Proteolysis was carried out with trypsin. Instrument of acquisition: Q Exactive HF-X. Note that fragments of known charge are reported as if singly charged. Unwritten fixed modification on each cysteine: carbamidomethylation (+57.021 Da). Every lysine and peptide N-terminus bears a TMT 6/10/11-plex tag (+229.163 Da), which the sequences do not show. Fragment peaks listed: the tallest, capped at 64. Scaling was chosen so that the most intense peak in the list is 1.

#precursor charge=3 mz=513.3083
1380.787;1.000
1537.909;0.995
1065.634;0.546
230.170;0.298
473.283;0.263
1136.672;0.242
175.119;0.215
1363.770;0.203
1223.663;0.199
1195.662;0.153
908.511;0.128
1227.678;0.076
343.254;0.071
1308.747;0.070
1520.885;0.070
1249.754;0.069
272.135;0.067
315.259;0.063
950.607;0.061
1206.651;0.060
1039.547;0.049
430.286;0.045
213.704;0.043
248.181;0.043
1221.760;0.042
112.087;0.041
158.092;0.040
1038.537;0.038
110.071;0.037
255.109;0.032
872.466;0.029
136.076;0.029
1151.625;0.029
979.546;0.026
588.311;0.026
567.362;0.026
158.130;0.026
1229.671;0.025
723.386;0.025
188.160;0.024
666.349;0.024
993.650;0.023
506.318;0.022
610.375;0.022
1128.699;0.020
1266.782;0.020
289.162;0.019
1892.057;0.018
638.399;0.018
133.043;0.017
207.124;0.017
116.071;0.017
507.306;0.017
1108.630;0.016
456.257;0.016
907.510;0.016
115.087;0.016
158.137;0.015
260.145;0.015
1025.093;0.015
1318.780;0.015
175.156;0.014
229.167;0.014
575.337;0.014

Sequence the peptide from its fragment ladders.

The precursor at m/z 513.3083, charge 3+, has a neutral mass of 1536.903 Da.

y series read C-terminus first; origin at water plus a proton (19.018):
y1 175.119: +156.101 = R
y2 289.162: +114.043 = N
y4 473.283: +184.121 = a gap that could be A + L/I
y5 588.311: +115.028 = D
y7 1108.630: +520.319 = a gap that could be K(+229.16) + Y
y8 1195.662: +87.032 = S
How far from the last y ion to MH+? 342.25 = L/I with the terminal +229.16

Stepping through the b ions from the N-terminus, beginning from a proton (1.007):
b1 343.254: +342.247 = L/I with the terminal +229.16
b2 430.286: +87.032 = S
b4 950.607: +520.321 = a gap that could be K(+229.16) + Y
b5 1065.634: +115.027 = D
b6 1136.672: +71.038 = A
b7 1249.754: +113.082 = L/I
From the end of the b ladder to the whole peptide (MH+, less water): 270.15 = a gap that could be N + R

Putting the steps together: LS(520.321 Da)DALNR. This is not a full sequence. L stands for leucine or isoleucine, which have the same mass.

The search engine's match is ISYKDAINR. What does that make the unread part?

- YK[+229.1629]: calculated 520.321, observed 520.321
Total: 1536.903 Da calculated, 1536.903 Da from the precursor.

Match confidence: 0.99
Peak identities:
112.087 → R-NH3 immonium
136.076 → Y immonium
158.092 → y1-NH3
175.119 → y1
230.170 → intact tag
272.135 → y2-NH3
289.162 → y2
315.259 → a1
343.254 → b1
430.286 → b2
456.257 → y4-NH3
473.283 → y4
507.306 → prec-H2O+++
575.337 → b3-H2O
588.311 → y5
723.386 → SYKD internal
950.607 → b4
1065.634 → b5
1108.630 → y7
1136.672 → b6
1195.662 → y8
1221.760 → a7
1249.754 → b7
1537.909 → prec